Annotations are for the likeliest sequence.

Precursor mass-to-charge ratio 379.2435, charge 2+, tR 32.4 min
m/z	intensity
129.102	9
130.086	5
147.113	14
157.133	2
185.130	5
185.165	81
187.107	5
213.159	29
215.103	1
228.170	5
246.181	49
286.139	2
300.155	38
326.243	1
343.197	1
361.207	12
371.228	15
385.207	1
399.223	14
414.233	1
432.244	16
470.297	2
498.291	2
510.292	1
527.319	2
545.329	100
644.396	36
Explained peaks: 147.11 y1, 246.18 y2, 361.21 y3, 432.24 y4, 545.33 y5, 644.40 y6, 213.16 b2, 326.24 b3, 129.10 y1-18, 130.09 y1-17, 228.17 y2-18, 343.20 y3-18, 414.23 y4-18, 527.32 y5-18, 185.17 a2, 157.13 int. LA-28, 185.13 int. LA, 187.11 int. DV-28, 215.10 int. DV, 286.14 int. ADV, 300.16 int. LAD, 399.22 int. VLAD
Peptide call: IVLADVK (firm, 98%)
Theoretical neutral mass: 756.4745 Da
Precursor error: -2.8 ppm
Matched intensity: 95%
Backbone bonds with an ion: 6 of 6
Order taken from the database: none

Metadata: The biological source of the sample is Homo sapiens. Enzymatic digestion was performed using trypsin. Fragmented using HCD.